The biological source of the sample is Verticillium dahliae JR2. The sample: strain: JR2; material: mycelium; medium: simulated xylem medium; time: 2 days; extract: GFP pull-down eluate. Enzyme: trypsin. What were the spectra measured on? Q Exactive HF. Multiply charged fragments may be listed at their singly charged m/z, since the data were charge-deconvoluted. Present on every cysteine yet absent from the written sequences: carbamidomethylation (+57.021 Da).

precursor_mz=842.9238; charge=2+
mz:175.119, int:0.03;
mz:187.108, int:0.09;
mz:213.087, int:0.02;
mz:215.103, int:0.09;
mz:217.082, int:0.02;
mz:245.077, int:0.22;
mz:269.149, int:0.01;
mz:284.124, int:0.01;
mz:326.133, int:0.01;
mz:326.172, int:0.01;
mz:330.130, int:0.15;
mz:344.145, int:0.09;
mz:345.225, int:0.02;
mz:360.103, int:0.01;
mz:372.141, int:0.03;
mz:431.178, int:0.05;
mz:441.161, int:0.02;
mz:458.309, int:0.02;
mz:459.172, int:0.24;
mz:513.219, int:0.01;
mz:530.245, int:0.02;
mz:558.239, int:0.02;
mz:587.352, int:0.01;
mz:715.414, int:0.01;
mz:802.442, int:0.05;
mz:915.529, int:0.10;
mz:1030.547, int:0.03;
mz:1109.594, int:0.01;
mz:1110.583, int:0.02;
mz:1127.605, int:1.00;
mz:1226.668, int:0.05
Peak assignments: [(175.12, "y1"), (187.11, "a2"), (213.09, "int PD"), (215.10, "b2"), (217.08, "int DE-CO"), (245.08, "int DE"), (326.13, "int VDE-H2O"), (326.17, "int EVP"), (330.13, "b3"), (344.15, "int VDE"), (345.23, "y3"), (431.18, "a4"), (441.16, "b4-H2O"), (458.31, "y4"), (459.17, "b4"), (530.25, "a5"), (558.24, "b5"), (587.35, "y5"), (715.41, "y6"), (802.44, "y7"), (915.53, "y8"), (1030.55, "y9"), (1109.59, "y10-H2O"), (1110.58, "y10-NH3"), (1127.61, "y10"), (1226.67, "y11")]
Candidate: DVDEVPDLSQELGIR
Probability correct: 99%
Modifications: none
Theoretical neutral mass: 1683.8315 Da
Mass error: +0.9 ppm
Species: Verticillium dahliae
Peptide ends: one end was not made by the enzyme
Stretches of unproven order: D1-V2, G13-I14